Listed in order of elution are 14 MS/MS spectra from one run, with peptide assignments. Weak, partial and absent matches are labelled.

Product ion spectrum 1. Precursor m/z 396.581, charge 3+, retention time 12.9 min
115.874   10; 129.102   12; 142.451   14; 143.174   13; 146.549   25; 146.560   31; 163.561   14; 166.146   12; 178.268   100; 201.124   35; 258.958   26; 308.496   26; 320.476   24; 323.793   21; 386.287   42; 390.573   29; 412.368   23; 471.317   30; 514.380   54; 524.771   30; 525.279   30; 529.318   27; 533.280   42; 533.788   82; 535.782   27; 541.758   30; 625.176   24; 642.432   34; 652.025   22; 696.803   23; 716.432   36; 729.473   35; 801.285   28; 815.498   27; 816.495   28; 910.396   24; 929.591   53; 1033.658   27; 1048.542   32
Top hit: no reliable match

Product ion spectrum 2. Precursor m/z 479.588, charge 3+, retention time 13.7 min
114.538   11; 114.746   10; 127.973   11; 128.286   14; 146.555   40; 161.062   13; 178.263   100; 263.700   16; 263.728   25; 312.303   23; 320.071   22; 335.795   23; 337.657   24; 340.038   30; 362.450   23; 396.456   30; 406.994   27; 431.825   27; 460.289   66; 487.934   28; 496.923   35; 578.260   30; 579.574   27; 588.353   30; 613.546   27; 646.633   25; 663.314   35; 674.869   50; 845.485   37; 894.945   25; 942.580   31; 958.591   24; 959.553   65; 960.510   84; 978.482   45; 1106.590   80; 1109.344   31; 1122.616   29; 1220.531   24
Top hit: SLNKQKENFKNS
Probability: 0.90
Could also be: nothing close
Share of listed intensity explained: 24% | Bond coverage: 5 of 11 | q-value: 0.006
Peak annotations: c4 460.289, c5 588.353, c11^2 674.869, c7 845.485, z8 978.482, c9 1106.590

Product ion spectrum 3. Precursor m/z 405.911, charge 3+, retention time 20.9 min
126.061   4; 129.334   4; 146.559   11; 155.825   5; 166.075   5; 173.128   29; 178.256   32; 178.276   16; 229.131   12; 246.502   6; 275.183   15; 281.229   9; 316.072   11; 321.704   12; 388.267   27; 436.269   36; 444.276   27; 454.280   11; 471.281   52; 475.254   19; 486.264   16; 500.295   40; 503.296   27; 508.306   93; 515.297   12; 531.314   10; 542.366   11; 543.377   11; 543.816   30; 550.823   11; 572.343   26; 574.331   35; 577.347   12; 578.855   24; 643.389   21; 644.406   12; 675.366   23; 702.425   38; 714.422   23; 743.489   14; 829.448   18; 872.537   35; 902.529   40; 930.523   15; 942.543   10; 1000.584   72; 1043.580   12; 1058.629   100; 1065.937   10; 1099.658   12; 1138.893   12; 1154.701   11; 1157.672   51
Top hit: TVQEVTKVRR
Probability: 0.98
Could also be: nothing close
Share of listed intensity explained: 44% | Bond coverage: 7 of 9 | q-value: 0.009
Peak annotations: a2 173.128, y5-NH3^2 321.704, z7^2 436.269, y7^2 444.276, c4 475.254, z8^2 500.295, y8^2 508.306, z4 542.366, z4+H 543.377, c5 574.331, c6 675.366, z6+H 743.489, z7+H 872.537, c8 902.529, c9 1058.629, z9+H 1099.658

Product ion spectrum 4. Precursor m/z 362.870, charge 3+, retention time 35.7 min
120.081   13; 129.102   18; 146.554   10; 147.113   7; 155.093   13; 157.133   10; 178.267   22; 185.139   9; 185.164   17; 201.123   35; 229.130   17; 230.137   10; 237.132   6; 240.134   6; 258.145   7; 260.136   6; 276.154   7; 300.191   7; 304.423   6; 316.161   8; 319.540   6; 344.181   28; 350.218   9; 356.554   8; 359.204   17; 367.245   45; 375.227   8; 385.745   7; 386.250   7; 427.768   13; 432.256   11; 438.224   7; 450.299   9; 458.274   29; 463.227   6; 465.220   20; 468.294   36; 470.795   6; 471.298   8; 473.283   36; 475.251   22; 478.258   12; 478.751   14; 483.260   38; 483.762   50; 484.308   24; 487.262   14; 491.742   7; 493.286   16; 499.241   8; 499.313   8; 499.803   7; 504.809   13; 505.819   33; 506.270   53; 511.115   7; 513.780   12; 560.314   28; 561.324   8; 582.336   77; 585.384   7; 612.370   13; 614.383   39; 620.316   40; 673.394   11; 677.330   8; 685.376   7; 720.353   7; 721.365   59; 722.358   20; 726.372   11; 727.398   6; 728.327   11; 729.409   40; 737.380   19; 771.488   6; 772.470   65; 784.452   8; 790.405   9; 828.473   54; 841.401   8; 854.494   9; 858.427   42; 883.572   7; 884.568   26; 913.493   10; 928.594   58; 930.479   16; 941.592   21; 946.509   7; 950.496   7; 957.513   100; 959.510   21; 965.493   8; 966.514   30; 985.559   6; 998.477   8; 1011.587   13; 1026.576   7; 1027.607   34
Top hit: LVHQVFSEK
Probability: 0.70
Could also be: nothing close
Peak annotations: immonium F 120.081, y1-H2O 129.102, y1 147.113, a2 185.164, y2-H2O 258.145, z2 260.136, y2 276.154, b3 350.218, c3 367.245, y8-H2O^2 478.258, y8-NH3^2 478.751, y8^2 487.262, b5-NH3 560.314, y6-NH3 720.353, z6 721.365, y6 737.380, c7 828.473, z7 858.427, c8 957.513

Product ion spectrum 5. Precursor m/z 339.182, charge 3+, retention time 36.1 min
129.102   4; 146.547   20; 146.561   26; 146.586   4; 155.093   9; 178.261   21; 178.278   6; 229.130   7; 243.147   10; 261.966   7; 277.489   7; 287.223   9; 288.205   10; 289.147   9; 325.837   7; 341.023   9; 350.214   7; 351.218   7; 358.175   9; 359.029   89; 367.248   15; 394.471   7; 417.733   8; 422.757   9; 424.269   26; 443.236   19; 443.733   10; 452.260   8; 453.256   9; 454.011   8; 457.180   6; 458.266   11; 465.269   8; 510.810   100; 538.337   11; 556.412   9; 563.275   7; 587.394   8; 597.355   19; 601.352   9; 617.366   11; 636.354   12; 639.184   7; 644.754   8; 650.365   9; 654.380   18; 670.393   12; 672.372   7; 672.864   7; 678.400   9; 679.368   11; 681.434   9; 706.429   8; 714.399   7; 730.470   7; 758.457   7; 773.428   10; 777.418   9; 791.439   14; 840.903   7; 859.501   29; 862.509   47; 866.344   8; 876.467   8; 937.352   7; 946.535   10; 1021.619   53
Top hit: unknown

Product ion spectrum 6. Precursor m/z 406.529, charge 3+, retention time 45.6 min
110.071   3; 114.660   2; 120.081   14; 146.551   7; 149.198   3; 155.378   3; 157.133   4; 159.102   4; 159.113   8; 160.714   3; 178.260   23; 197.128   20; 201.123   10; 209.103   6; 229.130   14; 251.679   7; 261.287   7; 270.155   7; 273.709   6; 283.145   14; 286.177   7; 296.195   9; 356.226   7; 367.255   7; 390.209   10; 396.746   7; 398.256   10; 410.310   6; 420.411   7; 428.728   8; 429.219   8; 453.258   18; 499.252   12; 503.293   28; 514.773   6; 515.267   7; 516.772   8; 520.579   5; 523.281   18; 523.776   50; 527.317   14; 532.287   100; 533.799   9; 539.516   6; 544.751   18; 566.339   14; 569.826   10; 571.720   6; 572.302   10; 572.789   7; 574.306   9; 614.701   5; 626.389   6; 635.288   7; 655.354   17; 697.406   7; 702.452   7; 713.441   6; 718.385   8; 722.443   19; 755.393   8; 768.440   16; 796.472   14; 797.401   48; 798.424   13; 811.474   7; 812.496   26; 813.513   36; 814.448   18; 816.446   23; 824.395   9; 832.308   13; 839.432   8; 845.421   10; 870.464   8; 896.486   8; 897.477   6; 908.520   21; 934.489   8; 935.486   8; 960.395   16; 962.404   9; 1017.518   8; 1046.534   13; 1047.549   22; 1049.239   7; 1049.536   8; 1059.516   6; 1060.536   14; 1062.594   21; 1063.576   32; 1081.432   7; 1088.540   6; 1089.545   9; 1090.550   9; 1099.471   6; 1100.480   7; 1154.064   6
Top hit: no confident match

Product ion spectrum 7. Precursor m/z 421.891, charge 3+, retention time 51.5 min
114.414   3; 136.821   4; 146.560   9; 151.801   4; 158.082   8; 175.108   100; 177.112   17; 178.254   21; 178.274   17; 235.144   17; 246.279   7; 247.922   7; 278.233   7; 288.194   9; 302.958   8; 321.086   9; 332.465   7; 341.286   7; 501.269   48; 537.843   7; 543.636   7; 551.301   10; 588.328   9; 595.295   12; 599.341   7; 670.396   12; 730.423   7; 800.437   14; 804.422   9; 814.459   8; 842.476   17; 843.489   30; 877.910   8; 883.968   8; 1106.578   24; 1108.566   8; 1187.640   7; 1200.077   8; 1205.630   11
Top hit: not identified

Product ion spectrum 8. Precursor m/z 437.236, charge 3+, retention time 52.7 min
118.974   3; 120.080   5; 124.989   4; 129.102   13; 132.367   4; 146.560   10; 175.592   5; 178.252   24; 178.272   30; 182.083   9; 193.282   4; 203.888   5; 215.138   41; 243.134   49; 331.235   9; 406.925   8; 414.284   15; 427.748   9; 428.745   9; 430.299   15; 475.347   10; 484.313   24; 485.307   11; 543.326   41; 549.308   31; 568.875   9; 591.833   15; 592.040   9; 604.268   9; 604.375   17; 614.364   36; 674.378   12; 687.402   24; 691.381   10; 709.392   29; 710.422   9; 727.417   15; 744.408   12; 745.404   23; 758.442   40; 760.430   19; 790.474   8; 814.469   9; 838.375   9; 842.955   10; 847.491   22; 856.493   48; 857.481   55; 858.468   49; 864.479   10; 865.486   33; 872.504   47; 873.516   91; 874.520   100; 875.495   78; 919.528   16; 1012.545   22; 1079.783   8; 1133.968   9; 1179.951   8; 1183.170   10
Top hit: unassigned

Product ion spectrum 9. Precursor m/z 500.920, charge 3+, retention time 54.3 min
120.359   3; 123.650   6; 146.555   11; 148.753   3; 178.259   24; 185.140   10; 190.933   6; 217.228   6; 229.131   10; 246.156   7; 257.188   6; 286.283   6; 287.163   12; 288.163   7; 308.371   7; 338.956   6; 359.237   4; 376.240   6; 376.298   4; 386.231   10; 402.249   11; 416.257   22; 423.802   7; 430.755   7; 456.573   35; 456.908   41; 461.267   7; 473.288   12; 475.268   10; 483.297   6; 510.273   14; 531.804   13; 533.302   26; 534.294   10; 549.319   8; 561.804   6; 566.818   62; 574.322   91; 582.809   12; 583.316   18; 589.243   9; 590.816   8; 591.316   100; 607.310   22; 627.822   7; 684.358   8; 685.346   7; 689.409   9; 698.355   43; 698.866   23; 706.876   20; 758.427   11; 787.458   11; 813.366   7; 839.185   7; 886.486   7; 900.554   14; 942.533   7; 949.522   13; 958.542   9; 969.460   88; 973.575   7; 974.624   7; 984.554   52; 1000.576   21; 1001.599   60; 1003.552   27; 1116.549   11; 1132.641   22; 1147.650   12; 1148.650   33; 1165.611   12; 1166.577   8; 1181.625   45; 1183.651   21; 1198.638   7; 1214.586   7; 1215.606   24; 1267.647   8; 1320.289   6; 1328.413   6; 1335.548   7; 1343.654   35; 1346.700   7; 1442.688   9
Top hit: YCAYPTPRFNLR
Probability: 0.30
Could also be: nothing close
Peak annotations: z3 386.231, y3 402.249, z4 533.302, y4 549.319, z9^2 574.322, z5 689.409, z6+H 787.458, c7 813.366, y7-NH3 886.486, c8 969.460, z8 984.554, y8 1000.576, c9 1116.549, c11 1343.654

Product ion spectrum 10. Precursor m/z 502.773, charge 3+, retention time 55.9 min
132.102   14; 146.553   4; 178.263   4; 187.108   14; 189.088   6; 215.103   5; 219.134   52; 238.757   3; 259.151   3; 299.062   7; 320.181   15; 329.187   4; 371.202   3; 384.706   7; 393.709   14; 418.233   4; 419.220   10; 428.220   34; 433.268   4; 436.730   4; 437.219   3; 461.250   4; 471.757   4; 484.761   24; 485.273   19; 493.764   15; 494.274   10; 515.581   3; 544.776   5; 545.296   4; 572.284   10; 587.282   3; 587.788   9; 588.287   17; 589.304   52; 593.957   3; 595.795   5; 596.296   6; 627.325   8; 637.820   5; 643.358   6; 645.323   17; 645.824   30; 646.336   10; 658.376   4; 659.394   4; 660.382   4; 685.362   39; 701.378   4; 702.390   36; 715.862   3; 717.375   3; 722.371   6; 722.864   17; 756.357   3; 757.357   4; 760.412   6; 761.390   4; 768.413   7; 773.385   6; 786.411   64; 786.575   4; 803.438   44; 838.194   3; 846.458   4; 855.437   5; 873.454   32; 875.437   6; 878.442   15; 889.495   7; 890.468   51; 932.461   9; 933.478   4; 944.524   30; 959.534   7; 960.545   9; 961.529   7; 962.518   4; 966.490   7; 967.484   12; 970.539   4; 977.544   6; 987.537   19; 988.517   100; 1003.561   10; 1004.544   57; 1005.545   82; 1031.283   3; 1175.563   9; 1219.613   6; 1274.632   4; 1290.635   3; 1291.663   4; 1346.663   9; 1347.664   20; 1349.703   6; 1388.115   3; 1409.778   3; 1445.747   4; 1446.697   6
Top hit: no reliable match

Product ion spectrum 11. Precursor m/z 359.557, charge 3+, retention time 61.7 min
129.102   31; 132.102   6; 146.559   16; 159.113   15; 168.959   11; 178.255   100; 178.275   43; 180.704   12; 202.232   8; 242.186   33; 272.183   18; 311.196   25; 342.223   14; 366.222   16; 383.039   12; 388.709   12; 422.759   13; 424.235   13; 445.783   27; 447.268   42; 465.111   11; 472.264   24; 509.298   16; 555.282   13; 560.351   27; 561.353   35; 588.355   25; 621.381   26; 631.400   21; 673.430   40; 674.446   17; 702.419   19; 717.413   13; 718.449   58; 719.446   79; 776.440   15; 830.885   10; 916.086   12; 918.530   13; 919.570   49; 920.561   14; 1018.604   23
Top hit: SVSRLIFVR
Probability: 0.70
Could also be: nothing close
Peak annotations: a2 159.113, y7^2 445.783, c4 447.268, c5 560.351, z5 631.400, c6 673.430, c8 919.570

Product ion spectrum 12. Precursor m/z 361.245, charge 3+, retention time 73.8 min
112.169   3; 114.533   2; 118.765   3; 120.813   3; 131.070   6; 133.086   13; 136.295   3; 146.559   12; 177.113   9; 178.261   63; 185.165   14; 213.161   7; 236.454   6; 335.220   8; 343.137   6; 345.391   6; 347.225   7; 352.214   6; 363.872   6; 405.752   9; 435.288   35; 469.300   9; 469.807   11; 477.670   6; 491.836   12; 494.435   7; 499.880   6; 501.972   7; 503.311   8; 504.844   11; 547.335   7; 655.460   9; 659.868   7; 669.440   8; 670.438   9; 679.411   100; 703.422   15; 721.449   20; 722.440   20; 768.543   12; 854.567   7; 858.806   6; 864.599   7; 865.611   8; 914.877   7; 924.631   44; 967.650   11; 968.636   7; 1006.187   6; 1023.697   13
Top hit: VILAQLLRR
Probability: 0.95
Could also be: nothing close
Share of listed intensity explained: 28% | Bond coverage: 6 of 8 | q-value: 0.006
Peak annotations: a2 185.165, b2 213.161, z5^2 335.220, y7^2 435.288, y8^2 491.836, c6 655.460, z5 669.440, z5+H 670.438, c7 768.543, z7+H 854.567, c8 924.631, z8+H 967.650

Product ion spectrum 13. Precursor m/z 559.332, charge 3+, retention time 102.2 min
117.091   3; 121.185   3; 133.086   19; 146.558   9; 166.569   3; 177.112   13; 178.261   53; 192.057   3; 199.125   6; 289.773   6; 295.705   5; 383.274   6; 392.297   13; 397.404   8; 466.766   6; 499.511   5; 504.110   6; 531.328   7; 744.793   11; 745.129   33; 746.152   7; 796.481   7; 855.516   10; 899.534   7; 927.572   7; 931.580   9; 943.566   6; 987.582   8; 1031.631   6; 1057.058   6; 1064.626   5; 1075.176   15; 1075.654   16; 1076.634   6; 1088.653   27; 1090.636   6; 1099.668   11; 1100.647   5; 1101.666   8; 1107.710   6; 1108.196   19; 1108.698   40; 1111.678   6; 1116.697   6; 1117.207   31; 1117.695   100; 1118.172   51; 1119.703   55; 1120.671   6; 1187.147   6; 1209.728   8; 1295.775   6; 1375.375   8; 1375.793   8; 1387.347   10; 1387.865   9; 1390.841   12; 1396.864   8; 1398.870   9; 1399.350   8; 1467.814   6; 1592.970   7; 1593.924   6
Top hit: none found

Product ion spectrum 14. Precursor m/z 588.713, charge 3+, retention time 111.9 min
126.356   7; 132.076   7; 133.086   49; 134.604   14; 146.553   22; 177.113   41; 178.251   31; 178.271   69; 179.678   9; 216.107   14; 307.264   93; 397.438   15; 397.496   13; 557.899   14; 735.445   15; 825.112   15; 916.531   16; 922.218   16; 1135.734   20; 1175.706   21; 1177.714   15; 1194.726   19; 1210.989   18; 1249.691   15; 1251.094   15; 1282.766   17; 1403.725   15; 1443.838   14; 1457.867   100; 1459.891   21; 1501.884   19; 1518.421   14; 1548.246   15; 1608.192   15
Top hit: no confident match

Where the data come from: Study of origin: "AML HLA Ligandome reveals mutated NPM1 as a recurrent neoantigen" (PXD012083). Sample organism: Homo sapiens. Recorded for this sample: clinical group: acute myeloid leukemia; extract: HLA-bound peptides (immunoprecipitation). The peptides were analyzed without enzymatic digestion. Fragmentation mode: EThcD.